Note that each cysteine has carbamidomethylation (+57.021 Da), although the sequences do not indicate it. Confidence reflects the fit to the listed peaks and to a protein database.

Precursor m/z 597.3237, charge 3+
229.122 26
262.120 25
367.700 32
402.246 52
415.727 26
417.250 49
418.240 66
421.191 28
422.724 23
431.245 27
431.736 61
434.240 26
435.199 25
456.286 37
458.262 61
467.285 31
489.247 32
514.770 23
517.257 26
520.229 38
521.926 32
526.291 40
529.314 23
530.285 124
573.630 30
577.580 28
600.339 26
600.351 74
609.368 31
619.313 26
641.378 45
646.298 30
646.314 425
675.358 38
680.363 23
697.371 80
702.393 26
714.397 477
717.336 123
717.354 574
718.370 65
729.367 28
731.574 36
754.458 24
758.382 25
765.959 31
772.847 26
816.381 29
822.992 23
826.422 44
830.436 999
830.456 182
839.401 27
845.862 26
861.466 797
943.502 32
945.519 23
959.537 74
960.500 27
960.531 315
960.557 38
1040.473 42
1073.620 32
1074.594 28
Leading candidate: KGPVFANFVLADEINR
Est. probability: 99%
Molecular formula: C82H128N22O23
Residues the ladder does not order: K1-F5, D12-E13, I14-R16
Fragment matches:
262.120	internal NF
402.246	y3
415.727	y7++
422.724	b8-NH3++
529.314	b5
530.285	y9-NH3++
600.351	b6
646.314	y5
697.371	b7-NH3
714.397	b7
717.354	y6
830.436	y7
861.466	b8
943.502	b9-NH3
960.531	b9
1073.620	b10

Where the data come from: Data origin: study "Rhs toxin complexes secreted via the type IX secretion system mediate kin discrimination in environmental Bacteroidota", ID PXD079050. Organism(s): Chryseobacterium nematophagum. Enzyme: trypsin. MS used: timsTOF HT.